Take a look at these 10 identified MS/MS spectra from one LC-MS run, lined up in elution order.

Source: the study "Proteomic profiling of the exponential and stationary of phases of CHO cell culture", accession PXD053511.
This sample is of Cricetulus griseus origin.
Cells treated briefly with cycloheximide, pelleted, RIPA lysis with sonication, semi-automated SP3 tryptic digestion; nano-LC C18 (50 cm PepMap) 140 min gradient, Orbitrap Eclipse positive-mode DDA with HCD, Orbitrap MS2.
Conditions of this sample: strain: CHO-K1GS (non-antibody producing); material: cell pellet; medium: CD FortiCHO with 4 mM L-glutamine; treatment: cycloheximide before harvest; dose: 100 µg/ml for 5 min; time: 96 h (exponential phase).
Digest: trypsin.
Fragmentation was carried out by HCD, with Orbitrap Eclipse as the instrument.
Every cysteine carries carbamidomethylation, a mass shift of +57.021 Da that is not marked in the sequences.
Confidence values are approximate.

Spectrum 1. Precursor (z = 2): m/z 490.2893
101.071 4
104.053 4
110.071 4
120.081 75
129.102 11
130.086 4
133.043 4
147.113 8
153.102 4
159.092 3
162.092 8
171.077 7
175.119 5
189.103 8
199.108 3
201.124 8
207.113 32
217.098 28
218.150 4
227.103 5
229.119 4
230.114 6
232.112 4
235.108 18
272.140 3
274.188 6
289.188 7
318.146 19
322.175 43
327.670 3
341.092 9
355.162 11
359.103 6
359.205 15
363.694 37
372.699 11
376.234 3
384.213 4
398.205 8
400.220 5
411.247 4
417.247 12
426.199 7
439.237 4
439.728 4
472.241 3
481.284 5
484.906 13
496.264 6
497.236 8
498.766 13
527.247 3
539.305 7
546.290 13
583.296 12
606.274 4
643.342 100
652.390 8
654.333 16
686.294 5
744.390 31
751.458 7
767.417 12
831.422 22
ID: EVVLQHVR
Match probability: 0.90
Precursor error: +3.0 ppm
Measured neutral mass: 978.564 Da
Ions assigned:
175.119: y(1)
274.188: y(2)
411.247: y(3)
539.305: y(4)
652.390: y(5)
751.458: y(6)
376.234: y(6)(2+)
229.119: b(2)
201.124: a(2)
481.284: parent-H2O(2+)
101.071: imm(Q)
110.071: imm(H)
Likely co-fragmented peptide: FSTPEQAAK/2 at m/z 489.75, with y(1) 147.113, y(2) 218.150, b(2) 235.108, y(3) 289.188, y(4) 417.247, y(5) 546.290, y(6) 643.342, y(7) 744.390, y(8) 831.422

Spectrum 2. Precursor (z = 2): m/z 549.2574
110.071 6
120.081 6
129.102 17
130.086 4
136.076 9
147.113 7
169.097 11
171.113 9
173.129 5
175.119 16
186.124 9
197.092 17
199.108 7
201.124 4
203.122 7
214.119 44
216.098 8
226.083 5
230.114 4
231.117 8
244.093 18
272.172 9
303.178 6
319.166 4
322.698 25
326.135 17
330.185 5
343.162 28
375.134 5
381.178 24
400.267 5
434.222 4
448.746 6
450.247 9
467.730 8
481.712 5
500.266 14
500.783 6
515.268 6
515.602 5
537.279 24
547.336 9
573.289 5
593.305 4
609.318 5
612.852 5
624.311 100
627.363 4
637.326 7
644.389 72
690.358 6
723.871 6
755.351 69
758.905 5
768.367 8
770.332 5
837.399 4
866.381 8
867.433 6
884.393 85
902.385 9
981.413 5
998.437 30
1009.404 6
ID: VNEMSSFQR
Match probability: 0.99
Precursor error: +2.8 ppm
Measured neutral mass: 1096.500 Da
Ions assigned:
175.119: y(1)
303.178: y(2)
450.247: y(3)
537.279: y(4)
624.311: y(5)
755.351: y(6)
884.393: y(7)
998.437: y(8)
214.119: b(2)
343.162: b(3)
866.381: y(7)-H2O
981.413: y(8)-NH3
197.092: b(2)-NH3
326.135: b(3)-NH3
186.124: a(2)
216.098: int(NE-CO)
226.083: int(NE-H2O)
244.093: int(NE)
375.134: int(NEM)
120.081: imm(F)

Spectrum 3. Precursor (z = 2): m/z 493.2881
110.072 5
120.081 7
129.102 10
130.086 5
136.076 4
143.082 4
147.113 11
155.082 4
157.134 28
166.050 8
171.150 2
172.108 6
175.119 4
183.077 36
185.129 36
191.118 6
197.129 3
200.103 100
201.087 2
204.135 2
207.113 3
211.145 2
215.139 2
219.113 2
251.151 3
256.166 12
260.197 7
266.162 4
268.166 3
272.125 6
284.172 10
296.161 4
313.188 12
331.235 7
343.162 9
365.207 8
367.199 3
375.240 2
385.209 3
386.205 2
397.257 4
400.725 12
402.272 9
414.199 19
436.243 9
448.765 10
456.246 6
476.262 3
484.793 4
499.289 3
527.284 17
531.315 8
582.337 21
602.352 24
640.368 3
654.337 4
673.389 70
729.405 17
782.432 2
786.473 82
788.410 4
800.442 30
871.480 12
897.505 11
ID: AQIAAEAAIK
Match probability: 0.99
Precursor error: +1.3 ppm
Measured neutral mass: 984.562 Da
Ions assigned:
147.113: y(1)
260.197: y(2)
331.235: y(3)
402.272: y(4)
531.315: y(5)
266.162: y(5)(2+)
602.352: y(6)
673.389: y(7)
786.473: y(8)
200.103: b(2)
313.188: b(3)
129.102: y(1)-H2O
130.086: y(1)-NH3
897.505: y(9)-NH3
448.765: y(9)-H2O(2+)
183.077: b(2)-NH3
296.161: b(3)-NH3
367.199: b(4)-NH3
172.108: a(2)
143.082: int(AA)
201.087: int(AE)
272.125: int(AAE)
343.162: int(AAEA)
385.209: int(IAAE)
Likely co-fragmented peptide: LAAFGQLHK/2 at m/z 492.79, with b(2) 185.129, b(3) 256.166, y(2) 284.172, y(3) 397.257, y(5) 582.337, y(6) 729.405, y(7) 800.442, y(8) 871.480

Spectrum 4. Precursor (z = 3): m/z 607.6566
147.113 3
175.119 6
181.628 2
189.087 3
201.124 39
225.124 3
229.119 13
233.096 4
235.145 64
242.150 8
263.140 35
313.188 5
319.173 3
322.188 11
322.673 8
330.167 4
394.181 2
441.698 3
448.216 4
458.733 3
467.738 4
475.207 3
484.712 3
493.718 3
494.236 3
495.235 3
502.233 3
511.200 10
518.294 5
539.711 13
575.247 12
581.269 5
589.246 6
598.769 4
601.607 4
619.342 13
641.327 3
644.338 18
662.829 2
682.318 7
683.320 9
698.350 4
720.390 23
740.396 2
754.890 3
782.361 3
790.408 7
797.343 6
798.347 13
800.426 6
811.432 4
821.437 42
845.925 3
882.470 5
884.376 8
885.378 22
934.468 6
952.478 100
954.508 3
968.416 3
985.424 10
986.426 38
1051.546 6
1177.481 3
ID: LQALANEQAAAVHEVEK
Match probability: 0.90
Precursor error: +2.8 ppm
Measured neutral mass: 1819.948 Da
Ions assigned:
147.113: y(1)
641.327: y(5)
811.432: y(7)
882.470: y(8)
662.829: y(12)(2+)
698.350: y(13)(2+)
754.890: y(14)(2+)
790.408: y(15)(2+)
242.150: b(2)
313.188: b(3)
740.396: b(7)
845.925: y(16)-NH3(2+)
225.124: b(2)-NH3
Likely co-fragmented peptide: DITSDTSGDFR/2 at m/z 607.27, with y(1) 175.119, b(2) 229.119, y(2) 322.188, b(3) 330.167, y(4) 494.236, y(5) 581.269, y(6) 682.318, y(7) 797.343, y(8) 884.376, y(9) 985.424

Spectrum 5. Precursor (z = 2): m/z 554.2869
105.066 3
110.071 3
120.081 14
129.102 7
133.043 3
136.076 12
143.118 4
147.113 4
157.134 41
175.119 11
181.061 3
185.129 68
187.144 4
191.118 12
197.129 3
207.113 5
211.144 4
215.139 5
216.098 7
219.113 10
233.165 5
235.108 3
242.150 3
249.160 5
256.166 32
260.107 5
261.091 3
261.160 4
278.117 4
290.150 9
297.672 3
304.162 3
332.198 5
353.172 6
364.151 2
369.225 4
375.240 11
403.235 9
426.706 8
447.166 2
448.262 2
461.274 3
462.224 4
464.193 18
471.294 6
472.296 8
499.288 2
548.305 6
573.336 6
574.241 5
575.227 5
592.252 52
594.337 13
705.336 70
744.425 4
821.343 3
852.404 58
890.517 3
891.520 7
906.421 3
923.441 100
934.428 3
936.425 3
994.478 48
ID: IAAFLQCER
Match probability: 0.99
Precursor error: +4.5 ppm
Measured neutral mass: 1106.559 Da
Ions assigned:
175.119: y(1)
304.162: y(2)
464.193: y(3)
592.252: y(4)
705.336: y(5)
353.172: y(5)(2+)
852.404: y(6)
426.706: y(6)(2+)
923.441: y(7)
462.224: y(7)(2+)
994.478: y(8)
185.129: b(2)
256.166: b(3)
403.235: b(4)
447.166: y(3)-NH3
574.241: y(4)-H2O
575.227: y(4)-NH3
906.421: y(7)-NH3
157.134: a(2)
375.240: a(4)
191.118: int(AF-CO)
219.113: int(AF)
233.165: int(FL-CO)
242.150: int(LQ)
261.160: int(FL)
290.150: int(AAF)
332.198: int(AFL)
120.081: imm(F)
133.043: imm(C(cam))

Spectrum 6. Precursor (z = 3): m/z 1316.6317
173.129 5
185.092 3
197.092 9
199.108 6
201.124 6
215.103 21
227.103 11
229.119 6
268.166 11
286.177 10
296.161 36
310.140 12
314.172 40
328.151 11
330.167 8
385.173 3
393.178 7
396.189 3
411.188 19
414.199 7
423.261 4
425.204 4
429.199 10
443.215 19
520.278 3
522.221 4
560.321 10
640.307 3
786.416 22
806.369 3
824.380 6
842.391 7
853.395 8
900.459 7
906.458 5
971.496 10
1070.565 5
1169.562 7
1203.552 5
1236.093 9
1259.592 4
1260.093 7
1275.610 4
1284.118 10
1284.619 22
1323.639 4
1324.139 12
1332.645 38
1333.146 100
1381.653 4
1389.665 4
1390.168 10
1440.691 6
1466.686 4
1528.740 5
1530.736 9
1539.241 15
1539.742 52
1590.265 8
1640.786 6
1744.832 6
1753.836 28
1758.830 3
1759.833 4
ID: (ac)-ATVEPETTPTTNPPPVEEEKTESNQEVANPEHYIK
Match probability: 0.90
Precursor error: +3.5 ppm
Measured neutral mass: 3946.873 Da
Ions assigned:
423.261: y(3)
560.321: y(4)
786.416: y(6)
900.459: y(7)
971.496: y(8)
1070.565: y(9)
1528.740: y(13)
1758.830: y(15)
1284.118: y(22)(2+)
1332.645: y(23)(2+)
1389.665: y(24)(2+)
1539.241: y(27)(2+)
215.103: b(2)
314.172: b(3)
443.215: b(4)
1381.653: b(13)
1275.610: y(22)-NH3(2+)
1323.639: y(23)-H2O(2+)
1324.139: y(23)-NH3(2+)
1530.736: y(27)-NH3(2+)
1744.832: y(31)-NH3(2+)
197.092: b(2)-H2O
296.161: b(3)-H2O
425.204: b(4)-H2O
853.395: b(8)-H2O
286.177: a(3)
173.129: int(TV-CO)
199.108: int(TP)
201.124: int(TV)
227.103: int(EP)
229.119: int(VE)
310.140: int(PET-H2O)
328.151: int(PET)
330.167: int(TVE)
414.199: int(PTTN)
429.199: int(PETT)
520.278: int(PPPVE)
640.307: int(PEHYI)
1284.619: y(22)(2+) M+1
1333.146: y(23)(2+) M+1
1390.168: y(24)(2+) M+1
1539.742: y(27)(2+) M+1
1759.833: y(15) M+1

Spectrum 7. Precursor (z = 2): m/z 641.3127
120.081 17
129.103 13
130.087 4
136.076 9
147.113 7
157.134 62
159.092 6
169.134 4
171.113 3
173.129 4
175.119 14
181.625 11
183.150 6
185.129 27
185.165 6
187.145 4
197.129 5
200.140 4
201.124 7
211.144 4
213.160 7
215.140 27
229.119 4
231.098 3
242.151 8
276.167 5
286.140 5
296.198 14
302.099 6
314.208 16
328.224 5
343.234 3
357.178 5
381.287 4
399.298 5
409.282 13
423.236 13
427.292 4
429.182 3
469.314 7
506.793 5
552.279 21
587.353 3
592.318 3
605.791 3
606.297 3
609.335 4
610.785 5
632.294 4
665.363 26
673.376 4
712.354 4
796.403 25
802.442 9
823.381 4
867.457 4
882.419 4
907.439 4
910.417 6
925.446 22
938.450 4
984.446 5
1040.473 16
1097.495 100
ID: ALGDEMLEFTR
Match probability: 0.99
Precursor error: +2.9 ppm
Measured neutral mass: 1280.611 Da
Ions assigned:
175.119: y(1)
276.167: y(2)
423.236: y(3)
552.279: y(4)
665.363: y(5)
796.403: y(6)
925.446: y(7)
1040.473: y(8)
1097.495: y(9)
605.791: y(10)(2+)
185.129: b(2)
242.151: b(3)
357.178: b(4)
907.439: y(7)-H2O
157.134: a(2)
171.113: int(LG)
286.140: int(LGD)
302.099: int(GDE)
120.081: imm(F)
606.297: y(10)(2+) M+1

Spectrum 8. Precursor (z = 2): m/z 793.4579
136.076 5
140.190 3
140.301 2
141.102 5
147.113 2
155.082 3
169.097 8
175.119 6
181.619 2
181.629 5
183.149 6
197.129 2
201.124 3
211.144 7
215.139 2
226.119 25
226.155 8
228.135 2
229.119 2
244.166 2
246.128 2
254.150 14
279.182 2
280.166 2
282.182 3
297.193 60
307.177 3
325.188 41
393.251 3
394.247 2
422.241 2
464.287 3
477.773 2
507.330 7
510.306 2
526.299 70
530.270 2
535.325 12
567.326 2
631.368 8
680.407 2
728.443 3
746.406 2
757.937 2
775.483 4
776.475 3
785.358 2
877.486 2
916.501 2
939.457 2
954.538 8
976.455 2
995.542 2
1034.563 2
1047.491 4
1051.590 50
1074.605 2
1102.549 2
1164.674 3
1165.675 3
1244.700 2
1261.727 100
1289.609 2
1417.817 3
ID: APGVPLPPEIQLAQR
Match probability: 0.99
Precursor error: +1.6 ppm
Measured neutral mass: 1584.901 Da
Ions assigned:
175.119: y(1)
728.443: y(6)
954.538: y(8)
477.773: y(8)(2+)
1051.590: y(9)
526.299: y(9)(2+)
1164.674: y(10)
1261.727: y(11)
631.368: y(11)(2+)
1417.817: y(13)
757.937: y(14)(2+)
169.097: b(2)
226.119: b(3)
325.188: b(4)
422.241: b(5)
535.325: b(6)
1034.563: y(9)-NH3
1244.700: y(11)-NH3
307.177: b(4)-H2O
141.102: a(2)
297.193: a(4)
394.247: a(5)
507.330: a(6)
155.082: int(PG)
183.149: int(PL-CO)
197.129: int(VP)
211.144: int(PL)
254.150: int(PGV)
464.287: int(PGVPL)
1165.675: y(10) M+1

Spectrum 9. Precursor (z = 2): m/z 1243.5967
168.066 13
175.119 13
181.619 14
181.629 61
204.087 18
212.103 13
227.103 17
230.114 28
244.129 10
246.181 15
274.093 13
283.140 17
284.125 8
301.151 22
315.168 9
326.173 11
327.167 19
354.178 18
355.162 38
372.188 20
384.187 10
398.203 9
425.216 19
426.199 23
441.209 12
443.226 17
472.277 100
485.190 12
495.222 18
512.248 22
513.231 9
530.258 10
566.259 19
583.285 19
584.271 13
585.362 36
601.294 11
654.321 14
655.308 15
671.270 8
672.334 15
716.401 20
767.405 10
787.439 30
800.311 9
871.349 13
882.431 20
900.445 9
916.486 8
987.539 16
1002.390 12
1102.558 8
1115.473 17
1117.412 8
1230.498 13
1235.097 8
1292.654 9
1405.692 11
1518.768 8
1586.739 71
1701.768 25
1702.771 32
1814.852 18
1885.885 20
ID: QTAAASAALDPEEEWEAMLPEVK
Match probability: 0.99
Precursor error: +4.3 ppm
Measured neutral mass: 2485.179 Da
Ions assigned:
246.181: y(2)
472.277: y(4)
585.362: y(5)
716.401: y(6)
787.439: y(7)
916.486: y(8)
1102.558: y(9)
1586.739: y(13)
1701.768: y(14)
1814.852: y(15)
1885.885: y(16)
230.114: b(2)
301.151: b(3)
372.188: b(4)
443.226: b(5)
530.258: b(6)
601.294: b(7)
672.334: b(8)
900.445: b(10)
212.103: b(2)-H2O
283.140: b(3)-H2O
284.125: b(3)-NH3
354.178: b(4)-H2O
355.162: b(4)-NH3
425.216: b(5)-H2O
426.199: b(5)-NH3
512.248: b(6)-H2O
513.231: b(6)-NH3
583.285: b(7)-H2O
584.271: b(7)-NH3
654.321: b(8)-H2O
655.308: b(8)-NH3
767.405: b(9)-H2O
882.431: b(10)-H2O
227.103: int(PE)
244.129: int(TAA)
315.168: int(TAAA)
326.173: int(LDP)
485.190: int(PEEE)
671.270: int(PEEEW)
800.311: int(PEEEWE)
1702.771: y(14) M+1

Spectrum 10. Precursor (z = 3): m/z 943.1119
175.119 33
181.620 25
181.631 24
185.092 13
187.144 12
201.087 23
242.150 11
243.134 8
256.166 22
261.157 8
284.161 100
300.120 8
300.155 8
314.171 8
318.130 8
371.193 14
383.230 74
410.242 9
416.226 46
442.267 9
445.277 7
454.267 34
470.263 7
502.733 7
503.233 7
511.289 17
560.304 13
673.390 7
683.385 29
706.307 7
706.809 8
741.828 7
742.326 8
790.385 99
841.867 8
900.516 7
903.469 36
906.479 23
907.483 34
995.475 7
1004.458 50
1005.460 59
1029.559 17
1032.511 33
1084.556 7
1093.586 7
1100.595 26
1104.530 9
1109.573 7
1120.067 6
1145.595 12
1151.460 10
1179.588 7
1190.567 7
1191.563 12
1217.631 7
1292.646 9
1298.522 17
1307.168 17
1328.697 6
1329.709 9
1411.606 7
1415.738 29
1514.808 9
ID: DTTLTCNTDEFIAEALELPNFQER
Match probability: 0.90
Precursor error: +4.3 ppm
Measured neutral mass: 2826.314 Da
Ions assigned:
175.119: y(1)
790.385: y(6)
903.469: y(7)
1032.511: y(8)
1145.595: y(9)
318.130: b(3)
1151.460: b(10)
1298.522: b(11)
1411.606: b(12)
300.120: b(3)-H2O
314.171: int(IAE)
Likely co-fragmented peptide: GLAEVSDIAEQVLDAINK/2 at m/z 943.00, with b(3) 242.150, y(2) 261.157, b(4) 371.193, y(4) 445.277, b(5) 470.263, y(5) 560.304, y(6) 673.390, y(8) 900.516, y(9) 1029.559, y(10) 1100.595, y(13) 1415.738, y(14) 1514.808